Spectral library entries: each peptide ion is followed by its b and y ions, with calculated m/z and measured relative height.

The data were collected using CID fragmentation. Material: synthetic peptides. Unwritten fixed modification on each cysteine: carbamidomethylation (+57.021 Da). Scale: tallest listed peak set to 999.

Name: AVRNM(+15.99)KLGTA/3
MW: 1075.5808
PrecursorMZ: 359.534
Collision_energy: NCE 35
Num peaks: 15
164.111 10 b3²⁺
171.113 50 b2
248.124 10 y3
294.650 30 b5²⁺
318.673 20 y6²⁺
327.214 60 b3
375.694 20 y7²⁺
415.239 30 b7²⁺
441.257 30 b4
443.750 20 b8²⁺
453.745 999 y8²⁺
489.303 50 y5
494.274 220 b9²⁺
503.279 220 y9²⁺
588.292 20 b5

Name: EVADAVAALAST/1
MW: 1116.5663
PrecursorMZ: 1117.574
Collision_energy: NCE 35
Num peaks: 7
533.293 20 y6
585.288 10 b6
656.325 60 b7
727.362 140 b8
840.446 559 b9
911.483 999 b10
998.515 509 b11

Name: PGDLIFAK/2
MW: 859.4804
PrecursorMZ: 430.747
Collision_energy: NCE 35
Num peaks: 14
147.113 110 y1
155.081 100 b2
218.150 110 y2
270.108 320 b3
365.218 310 y3
382.221 20 y7²⁺
383.193 210 b4
478.302 270 y4
496.277 160 b5
591.386 230 y5
643.345 90 b6
706.413 440 y6
714.382 100 b7
763.435 999 y7

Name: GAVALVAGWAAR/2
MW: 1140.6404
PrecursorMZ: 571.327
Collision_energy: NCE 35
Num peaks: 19
175.119 40 y1
228.134 40 b3
246.156 110 y2
299.171 80 b4
317.193 140 y3
412.255 390 b5
457.764 40 y9²⁺
503.272 220 y4
511.324 450 b6
560.294 639 y5
582.361 300 b7
631.331 999 y6
639.382 130 b8
730.399 789 y7
825.462 130 b9
843.484 240 y8
896.499 160 b10
914.521 70 y9
967.536 100 b11

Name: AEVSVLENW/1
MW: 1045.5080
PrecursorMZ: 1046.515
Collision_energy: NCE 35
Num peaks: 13
300.155 20 b3
319.140 100 y2
387.187 60 b4
448.183 70 y3
486.256 240 b5
561.267 490 y4
599.340 240 b6
660.335 270 y5
728.383 669 b7
747.367 360 y6
842.425 999 b8
846.436 330 y7
975.478 40 y8

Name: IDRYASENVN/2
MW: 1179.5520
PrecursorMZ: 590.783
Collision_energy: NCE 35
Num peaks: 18
232.129 20 y2
346.172 40 y3
385.219 30 b3
475.215 210 y4
476.728 20 y8²⁺
524.757 999 b9²⁺
534.241 90 y9²⁺
548.283 50 b4
562.247 120 y5
619.320 140 b5
633.284 20 y6
706.352 40 b6
796.347 30 y7
835.394 120 b7
949.437 130 b8
952.448 20 y8
1048.506 330 b9
1067.475 20 y9

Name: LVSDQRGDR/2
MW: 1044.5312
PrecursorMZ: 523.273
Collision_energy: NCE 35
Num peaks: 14
175.119 180 y1
213.160 50 b2
290.146 20 y2
316.167 999 y5²⁺
347.167 80 y3
373.681 40 y6²⁺
415.219 30 b4
417.197 150 y7²⁺
466.731 60 y8²⁺
503.268 20 y4
631.327 50 y5
699.378 40 b6
833.386 30 y7
871.427 450 b8

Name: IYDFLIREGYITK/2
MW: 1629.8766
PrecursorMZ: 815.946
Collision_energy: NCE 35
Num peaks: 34
248.160 150 y2
277.155 40 b2
355.690 20 y6²⁺
361.245 90 y3
392.182 170 b3
461.263 10 b7²⁺
490.282 30 y8²⁺
524.308 100 y4
525.785 20 b8²⁺
539.250 120 b4
546.824 20 y9²⁺
554.295 50 b9²⁺
581.329 270 y5
620.358 999 y10²⁺
635.827 50 b10²⁺
652.334 170 b5
677.872 360 y11²⁺
692.369 50 b11²⁺
710.372 210 y6
742.893 70 b12²⁺
759.404 599 y12²⁺
765.418 50 b6
866.473 370 y7
921.519 220 b7
979.557 410 y8
1050.562 340 b8
1092.641 210 y9
1107.583 220 b9
1239.710 180 y10
1270.647 490 b10
1354.737 200 y11
1383.731 779 b11
1484.778 280 b12
1517.800 20 y12

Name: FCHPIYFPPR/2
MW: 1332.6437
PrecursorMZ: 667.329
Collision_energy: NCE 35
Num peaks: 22
308.106 50 b2
369.224 180 y3
396.724 20 y6²⁺
409.686 20 b6²⁺
445.165 390 b3
483.221 30 b7²⁺
513.780 539 y8²⁺
516.293 110 y4
531.747 20 b8²⁺
542.218 20 b4
580.273 30 b9²⁺
593.795 60 y9²⁺
655.302 130 b5
679.356 120 y5
792.440 110 y6
818.365 90 b6
889.493 999 y7
965.434 230 b7
1026.552 200 y8
1062.487 10 b8
1159.539 20 b9
1186.583 10 y9

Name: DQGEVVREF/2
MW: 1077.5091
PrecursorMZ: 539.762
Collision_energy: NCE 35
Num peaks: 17
166.086 40 y1
244.093 320 b2
295.129 50 y2
301.114 60 b3
392.701 30 b7²⁺
430.157 260 b4
451.230 639 y3
457.222 180 b8²⁺
482.248 100 y8²⁺
529.225 160 b5
550.298 679 y4
628.294 320 b6
649.367 599 y5
778.409 100 y6
784.395 210 b7
835.431 999 y7
913.437 160 b8

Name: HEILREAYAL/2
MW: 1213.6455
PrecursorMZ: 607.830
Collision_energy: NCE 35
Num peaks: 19
203.139 20 y2
267.109 140 b2
361.695 90 y6²⁺
366.202 10 y3
380.193 40 b3
389.714 20 b6²⁺
425.233 90 b7²⁺
493.277 170 b4
506.764 539 b8²⁺
542.283 999 b9²⁺
649.378 20 b5
722.383 70 y6
778.421 20 b6
835.467 140 y7
849.458 100 b7
948.551 360 y8
1012.521 90 b8
1077.594 160 y9
1083.558 30 b9

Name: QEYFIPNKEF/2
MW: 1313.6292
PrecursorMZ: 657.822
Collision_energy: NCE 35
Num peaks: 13
258.108 30 b2
421.172 40 b3
423.224 20 y3
537.267 20 y4
568.240 50 b4
575.282 210 b9²⁺
634.320 999 y5
681.324 200 b5
747.404 100 y6
894.472 60 y7
1020.515 20 b8
1057.535 60 y8
1149.557 20 b9

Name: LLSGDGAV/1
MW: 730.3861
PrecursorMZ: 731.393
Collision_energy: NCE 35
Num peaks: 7
227.175 20 b2
418.193 60 y5
486.256 290 b5
505.225 390 y6
543.277 110 b6
614.314 999 b7
618.309 80 y7